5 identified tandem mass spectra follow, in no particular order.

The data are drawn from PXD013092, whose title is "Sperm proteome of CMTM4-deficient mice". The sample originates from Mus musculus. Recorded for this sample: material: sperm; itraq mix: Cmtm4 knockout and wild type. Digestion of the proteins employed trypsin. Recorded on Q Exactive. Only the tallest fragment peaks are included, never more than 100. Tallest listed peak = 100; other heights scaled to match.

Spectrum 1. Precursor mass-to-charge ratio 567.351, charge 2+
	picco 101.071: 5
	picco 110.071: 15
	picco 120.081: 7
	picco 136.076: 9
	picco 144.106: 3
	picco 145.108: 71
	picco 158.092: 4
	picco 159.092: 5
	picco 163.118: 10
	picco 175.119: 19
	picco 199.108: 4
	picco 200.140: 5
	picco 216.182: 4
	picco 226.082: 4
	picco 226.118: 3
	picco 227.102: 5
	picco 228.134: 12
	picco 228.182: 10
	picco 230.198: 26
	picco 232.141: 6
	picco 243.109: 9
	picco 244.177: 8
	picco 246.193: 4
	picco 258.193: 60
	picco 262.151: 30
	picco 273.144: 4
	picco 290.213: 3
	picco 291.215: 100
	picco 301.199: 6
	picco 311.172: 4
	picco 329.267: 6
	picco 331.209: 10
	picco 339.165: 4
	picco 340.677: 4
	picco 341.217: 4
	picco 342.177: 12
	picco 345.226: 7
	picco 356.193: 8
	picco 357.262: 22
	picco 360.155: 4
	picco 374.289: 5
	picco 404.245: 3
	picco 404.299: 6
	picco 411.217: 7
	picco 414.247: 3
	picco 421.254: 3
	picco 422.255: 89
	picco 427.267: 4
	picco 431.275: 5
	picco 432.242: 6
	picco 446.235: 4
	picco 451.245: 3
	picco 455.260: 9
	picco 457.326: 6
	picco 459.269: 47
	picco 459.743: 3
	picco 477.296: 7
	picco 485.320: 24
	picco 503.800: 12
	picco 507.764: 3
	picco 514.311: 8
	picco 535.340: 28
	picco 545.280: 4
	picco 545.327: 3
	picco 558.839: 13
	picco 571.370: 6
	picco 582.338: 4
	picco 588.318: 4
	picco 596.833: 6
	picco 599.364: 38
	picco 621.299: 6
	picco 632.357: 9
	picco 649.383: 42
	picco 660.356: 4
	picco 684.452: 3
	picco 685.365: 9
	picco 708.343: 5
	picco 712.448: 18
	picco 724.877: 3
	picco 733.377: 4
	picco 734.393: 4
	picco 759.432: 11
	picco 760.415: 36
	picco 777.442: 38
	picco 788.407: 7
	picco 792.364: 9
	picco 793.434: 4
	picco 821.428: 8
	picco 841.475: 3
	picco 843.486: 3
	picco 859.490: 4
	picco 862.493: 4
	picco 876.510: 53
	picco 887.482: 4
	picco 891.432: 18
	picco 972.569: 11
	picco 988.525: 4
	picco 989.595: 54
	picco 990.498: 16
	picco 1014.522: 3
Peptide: (itraq4)-LVQNIMK(itraq4)
Confidence in the match: almost certain, 99%
Alternative assignments: none found
Modifications: an iTRAQ 4-plex tag on the N-terminus and an iTRAQ 4-plex tag on K7
Calculated monoisotopic mass: 1132.6882 Da
Share of listed intensity explained: 59%
From protein: Cysteine desulfurase (Nfs1, Q9Z1J3)
Position in protein: 331-337
Fragment matches:
291.22  y1
422.26  y2
535.34  y3
649.38  y4
777.44  y5
876.51  y6
258.19  b1
357.26  b2
485.32  b3
599.36  b4
712.45  b5
843.49  b6
404.25  y2-H2O
632.36  y4-NH3
760.42  y5-NH3
859.49  y6-NH3
582.34  b4-NH3
230.20  a1
329.27  a2
457.33  a3
571.37  a4
684.45  a5
558.84  p-NH3^2
200.14  internal-VQ-CO
228.13  internal-VQ
243.11  internal-QN
342.18  internal-VQN
356.19  internal-QNI
455.26  internal-VQNI
101.07  Q immonium
145.11  whole tag

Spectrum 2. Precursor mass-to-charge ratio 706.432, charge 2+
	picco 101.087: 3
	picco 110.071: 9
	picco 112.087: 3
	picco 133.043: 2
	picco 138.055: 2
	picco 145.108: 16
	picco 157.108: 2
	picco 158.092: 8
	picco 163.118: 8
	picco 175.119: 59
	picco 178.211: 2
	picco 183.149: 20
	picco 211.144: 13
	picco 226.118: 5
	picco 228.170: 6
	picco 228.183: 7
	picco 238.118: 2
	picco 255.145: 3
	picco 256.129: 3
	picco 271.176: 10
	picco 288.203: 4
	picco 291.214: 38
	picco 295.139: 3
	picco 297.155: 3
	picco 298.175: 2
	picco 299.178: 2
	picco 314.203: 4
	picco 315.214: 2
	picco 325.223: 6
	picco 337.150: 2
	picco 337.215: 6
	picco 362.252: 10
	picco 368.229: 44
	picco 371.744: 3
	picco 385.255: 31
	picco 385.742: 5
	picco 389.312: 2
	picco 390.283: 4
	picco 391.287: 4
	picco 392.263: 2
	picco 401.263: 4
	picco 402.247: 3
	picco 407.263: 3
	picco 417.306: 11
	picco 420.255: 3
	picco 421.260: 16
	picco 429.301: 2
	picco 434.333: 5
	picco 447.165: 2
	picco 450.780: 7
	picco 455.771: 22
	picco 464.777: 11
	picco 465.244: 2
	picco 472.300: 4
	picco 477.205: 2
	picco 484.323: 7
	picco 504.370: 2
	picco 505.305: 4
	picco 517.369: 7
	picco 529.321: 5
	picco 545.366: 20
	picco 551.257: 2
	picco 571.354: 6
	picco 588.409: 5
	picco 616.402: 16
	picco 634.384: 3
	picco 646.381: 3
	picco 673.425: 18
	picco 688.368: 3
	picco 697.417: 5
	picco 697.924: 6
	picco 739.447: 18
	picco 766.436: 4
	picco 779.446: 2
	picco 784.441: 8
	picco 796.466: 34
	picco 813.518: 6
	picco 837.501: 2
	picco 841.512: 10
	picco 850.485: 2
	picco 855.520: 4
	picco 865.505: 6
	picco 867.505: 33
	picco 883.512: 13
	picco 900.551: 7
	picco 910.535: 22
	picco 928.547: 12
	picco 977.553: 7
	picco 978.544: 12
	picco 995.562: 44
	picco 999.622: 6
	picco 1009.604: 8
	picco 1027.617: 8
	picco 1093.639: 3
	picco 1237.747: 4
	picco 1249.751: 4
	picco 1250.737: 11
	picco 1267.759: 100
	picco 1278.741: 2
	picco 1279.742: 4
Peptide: (itraq4)-K(itraq4)QAGPASVPLR
Confidence in the match: almost certain, 99%
Alternative assignments: none found
Modifications: an iTRAQ 4-plex tag on the N-terminus and an iTRAQ 4-plex tag on K1
Calculated monoisotopic mass: 1410.8551 Da
Share of listed intensity explained: 64%
From protein: Protein disulfide-isomerase A3 (Pdia3, P27773)
Position in protein: 130-140
Fragment matches:
175.12  y1
288.20  y2
385.26  y3
484.32  y4
571.35  y5
739.45  y7
796.47  y8
867.51  y9
995.56  y10
417.31  b1
545.37  b2
616.40  b3
673.43  b4
385.74  b5^2
841.51  b6
421.26  b6^2
928.55  b7
464.78  b7^2
1027.62  b8
1237.75  b10
157.11  y1-H2O
158.09  y1-NH3
271.18  y2-NH3
368.23  y3-NH3
779.45  y8-NH3
850.49  y9-NH3
977.55  y10-H2O
978.54  y10-NH3
910.54  b7-H2O
455.77  b7-H2O^2
1009.60  b8-H2O
505.31  b8-H2O^2
389.31  a1
517.37  a2
588.41  a3
813.52  a6
900.55  a7
999.62  a8
697.92  p-NH3^2
183.15  internal-PL-CO
211.14  internal-PL
226.12  internal-AGP
238.12  internal-PAS-H2O
256.13  internal-PAS
297.16  internal-AGPA
112.09  R-NH3 immonium
145.11  whole tag

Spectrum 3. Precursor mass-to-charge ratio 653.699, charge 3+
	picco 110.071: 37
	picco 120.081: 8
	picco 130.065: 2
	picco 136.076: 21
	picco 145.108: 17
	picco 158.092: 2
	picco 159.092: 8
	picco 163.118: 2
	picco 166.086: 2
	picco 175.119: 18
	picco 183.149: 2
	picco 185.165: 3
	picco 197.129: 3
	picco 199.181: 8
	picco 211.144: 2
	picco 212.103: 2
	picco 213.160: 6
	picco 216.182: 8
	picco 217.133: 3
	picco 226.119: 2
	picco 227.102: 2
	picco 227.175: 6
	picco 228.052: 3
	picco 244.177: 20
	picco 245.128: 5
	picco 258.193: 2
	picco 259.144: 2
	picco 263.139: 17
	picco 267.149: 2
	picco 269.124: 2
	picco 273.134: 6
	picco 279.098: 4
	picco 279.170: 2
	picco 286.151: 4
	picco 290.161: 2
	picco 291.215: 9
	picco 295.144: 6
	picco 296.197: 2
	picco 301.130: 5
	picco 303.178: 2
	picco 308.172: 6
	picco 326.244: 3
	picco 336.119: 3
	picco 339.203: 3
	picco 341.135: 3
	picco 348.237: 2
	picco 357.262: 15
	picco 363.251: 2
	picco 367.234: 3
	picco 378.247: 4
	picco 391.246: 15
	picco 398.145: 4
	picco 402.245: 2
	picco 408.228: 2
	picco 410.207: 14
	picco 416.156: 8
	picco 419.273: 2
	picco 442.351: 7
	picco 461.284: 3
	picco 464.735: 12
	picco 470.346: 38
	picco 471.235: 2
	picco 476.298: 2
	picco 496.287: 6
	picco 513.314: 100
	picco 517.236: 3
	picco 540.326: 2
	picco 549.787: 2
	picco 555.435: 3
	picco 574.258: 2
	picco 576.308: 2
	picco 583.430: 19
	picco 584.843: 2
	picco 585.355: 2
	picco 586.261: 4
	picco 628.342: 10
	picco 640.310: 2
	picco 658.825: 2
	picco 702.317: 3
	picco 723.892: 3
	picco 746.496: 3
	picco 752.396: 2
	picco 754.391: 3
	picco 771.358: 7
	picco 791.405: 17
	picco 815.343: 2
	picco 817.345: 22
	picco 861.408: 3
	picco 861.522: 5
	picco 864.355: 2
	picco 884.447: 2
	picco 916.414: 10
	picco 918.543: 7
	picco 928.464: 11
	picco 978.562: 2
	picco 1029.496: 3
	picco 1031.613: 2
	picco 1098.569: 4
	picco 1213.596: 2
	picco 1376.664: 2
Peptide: (itraq4)-VLLIYDGIHYDPLQR
Confidence in the match: almost certain, 99%
Alternative assignments: none found
Modifications: an iTRAQ 4-plex tag on the N-terminus
Calculated monoisotopic mass: 1958.0747 Da
Share of listed intensity explained: 65%
From protein: Ubiquitin thioesterase OTU1 (Yod1, Q8CB27)
Position in protein: 254-268
Fragment matches:
175.12  y1
303.18  y2
513.31  y4
628.34  y5
791.41  y6
928.46  y7
464.74  y7^2
1098.57  y9
549.79  y9^2
1213.60  y10
1376.66  y11
244.18  b1
357.26  b2
470.35  b3
583.43  b4
746.50  b5
861.52  b6
918.54  b7
584.84  b9^2
723.89  b11^2
158.09  y1-NH3
286.15  y2-NH3
496.29  y4-NH3
216.18  a1
442.35  a3
555.44  a4
183.15  internal-PL-CO
199.18  internal-LL-CO
211.14  internal-PL
227.18  internal-LL
273.13  internal-HY-CO
279.10  internal-YD
301.13  internal-HY
308.17  internal-GIH
336.12  internal-YDG
339.20  internal-PLQ
416.16  internal-HYD
471.24  internal-GIHY
110.07  H immonium
136.08  Y immonium
145.11  whole tag

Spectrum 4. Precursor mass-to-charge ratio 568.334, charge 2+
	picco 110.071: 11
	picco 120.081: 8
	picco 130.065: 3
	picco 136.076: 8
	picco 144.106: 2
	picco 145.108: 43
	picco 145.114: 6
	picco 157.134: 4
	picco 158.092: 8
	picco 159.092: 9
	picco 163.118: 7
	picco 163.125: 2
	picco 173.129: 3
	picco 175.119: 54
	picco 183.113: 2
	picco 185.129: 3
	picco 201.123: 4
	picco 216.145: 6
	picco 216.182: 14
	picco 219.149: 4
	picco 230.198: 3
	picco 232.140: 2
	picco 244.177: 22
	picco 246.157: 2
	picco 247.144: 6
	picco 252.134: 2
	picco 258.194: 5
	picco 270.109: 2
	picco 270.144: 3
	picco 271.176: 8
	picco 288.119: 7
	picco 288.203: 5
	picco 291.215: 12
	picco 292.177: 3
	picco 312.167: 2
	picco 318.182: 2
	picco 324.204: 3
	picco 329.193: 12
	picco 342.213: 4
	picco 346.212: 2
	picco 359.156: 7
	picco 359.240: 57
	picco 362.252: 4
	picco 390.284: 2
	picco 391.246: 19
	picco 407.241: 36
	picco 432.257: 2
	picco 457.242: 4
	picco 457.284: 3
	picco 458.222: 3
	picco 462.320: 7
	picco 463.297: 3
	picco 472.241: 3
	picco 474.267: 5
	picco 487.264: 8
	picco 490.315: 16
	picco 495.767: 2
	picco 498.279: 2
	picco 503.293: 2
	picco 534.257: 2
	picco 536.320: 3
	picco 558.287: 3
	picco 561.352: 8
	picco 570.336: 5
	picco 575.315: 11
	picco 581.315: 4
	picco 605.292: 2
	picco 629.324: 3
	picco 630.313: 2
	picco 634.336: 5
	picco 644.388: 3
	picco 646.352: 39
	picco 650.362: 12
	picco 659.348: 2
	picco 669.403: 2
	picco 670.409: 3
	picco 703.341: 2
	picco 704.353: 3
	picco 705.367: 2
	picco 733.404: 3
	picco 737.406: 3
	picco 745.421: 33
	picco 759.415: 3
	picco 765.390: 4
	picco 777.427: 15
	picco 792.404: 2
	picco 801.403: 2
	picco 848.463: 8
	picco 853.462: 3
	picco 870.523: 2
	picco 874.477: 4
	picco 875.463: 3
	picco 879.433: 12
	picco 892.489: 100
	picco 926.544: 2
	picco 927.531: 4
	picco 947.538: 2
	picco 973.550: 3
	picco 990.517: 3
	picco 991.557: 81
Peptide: (itraq4)-VFVATDAIR
Confidence in the match: almost certain, 99%
Alternative assignments: none found
Modifications: an iTRAQ 4-plex tag on the N-terminus
Calculated monoisotopic mass: 1134.6519 Da
Share of listed intensity explained: 60%
From protein: GDP-fucose protein O-fucosyltransferase 2 (Pofut2, Q8VHI3)
Position in protein: 328-336
Fragment matches:
175.12  y1
288.20  y2
359.24  y3
474.27  y4
575.32  y5
646.35  y6
745.42  y7
892.49  y8
244.18  b1
391.25  b2
490.32  b3
561.35  b4
777.43  b6
848.46  b7
158.09  y1-NH3
271.18  y2-NH3
342.21  y3-NH3
457.24  y4-NH3
558.29  y5-NH3
629.32  y6-NH3
874.48  y8-H2O
875.46  y8-NH3
644.39  b5-H2O
759.42  b6-H2O
216.18  a1
462.32  a3
157.13  internal-AI-CO
185.13  internal-AI
219.15  internal-FV-CO
247.14  internal-FV
270.11  internal-ATD-H2O
288.12  internal-ATD
318.18  internal-FVA
359.16  internal-ATDA
120.08  F immonium
145.11  whole tag

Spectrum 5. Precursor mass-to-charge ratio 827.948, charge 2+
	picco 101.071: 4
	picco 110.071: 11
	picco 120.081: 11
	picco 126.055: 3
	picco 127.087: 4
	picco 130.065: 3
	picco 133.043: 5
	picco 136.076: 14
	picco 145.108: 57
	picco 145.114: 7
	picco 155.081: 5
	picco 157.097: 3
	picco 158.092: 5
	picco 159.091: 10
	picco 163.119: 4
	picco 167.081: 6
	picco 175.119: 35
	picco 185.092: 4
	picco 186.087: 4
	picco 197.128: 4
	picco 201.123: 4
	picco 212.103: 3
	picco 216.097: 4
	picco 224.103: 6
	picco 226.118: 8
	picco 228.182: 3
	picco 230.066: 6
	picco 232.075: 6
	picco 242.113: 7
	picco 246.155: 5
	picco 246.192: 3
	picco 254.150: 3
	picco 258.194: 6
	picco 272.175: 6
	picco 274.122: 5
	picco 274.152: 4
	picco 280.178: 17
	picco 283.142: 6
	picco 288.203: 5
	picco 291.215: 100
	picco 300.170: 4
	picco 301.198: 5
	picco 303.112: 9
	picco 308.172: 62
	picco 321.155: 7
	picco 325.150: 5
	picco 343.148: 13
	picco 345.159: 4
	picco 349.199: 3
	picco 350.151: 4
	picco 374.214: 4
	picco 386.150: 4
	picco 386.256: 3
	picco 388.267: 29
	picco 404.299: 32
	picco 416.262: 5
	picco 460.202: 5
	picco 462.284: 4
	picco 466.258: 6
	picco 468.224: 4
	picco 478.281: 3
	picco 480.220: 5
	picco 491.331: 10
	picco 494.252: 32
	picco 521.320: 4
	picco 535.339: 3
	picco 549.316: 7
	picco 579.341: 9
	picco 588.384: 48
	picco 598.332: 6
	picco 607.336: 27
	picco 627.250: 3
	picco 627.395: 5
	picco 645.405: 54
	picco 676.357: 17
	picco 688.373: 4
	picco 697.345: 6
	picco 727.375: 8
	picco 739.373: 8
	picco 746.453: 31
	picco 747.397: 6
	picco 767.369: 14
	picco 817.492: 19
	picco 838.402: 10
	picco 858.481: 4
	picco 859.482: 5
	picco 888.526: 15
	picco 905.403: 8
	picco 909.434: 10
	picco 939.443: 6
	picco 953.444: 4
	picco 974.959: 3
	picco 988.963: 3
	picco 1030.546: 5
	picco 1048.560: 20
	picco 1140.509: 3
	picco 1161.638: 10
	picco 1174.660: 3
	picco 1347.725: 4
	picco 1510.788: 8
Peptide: (itraq4)-YWLC(cam)AATGPSIK(itraq4)
Confidence in the match: almost certain, 99%
Alternative assignments: none found
Modifications: an iTRAQ 4-plex tag on the N-terminus, carbamidomethylation on C4 and an iTRAQ 4-plex tag on K12
Calculated monoisotopic mass: 1653.8792 Da
Share of listed intensity explained: 66%
From protein: Small ribosomal subunit protein RACK1 (Rack1, P68040)
Position in protein: 246-257
Fragment matches:
291.22  y1
404.30  y2
491.33  y3
588.38  y4
645.41  y5
746.45  y6
817.49  y7
888.53  y8
1048.56  y9
1161.64  y10
1347.73  y11
308.17  b1
494.25  b2
607.34  b3
767.37  b4
838.40  b5
909.43  b6
627.40  y5-H2O
1030.55  y9-H2O
280.18  a1
466.26  a2
579.34  a3
739.37  a4
127.09  internal-GP-CO
155.08  internal-GP
157.10  internal-PS-CO
167.08  internal-PS-H2O
185.09  internal-PS
201.12  internal-SI
224.10  internal-GPS-H2O
232.08  internal-C(cam)A
242.11  internal-GPS
272.18  internal-WL-CO
274.12  internal-LC(cam)
300.17  internal-WL
303.11  internal-C(cam)AA
345.16  internal-LC(cam)A
460.20  internal-WLC(cam)
133.04  C(cam) immonium
136.08  Y immonium
159.09  W immonium
145.11  whole tag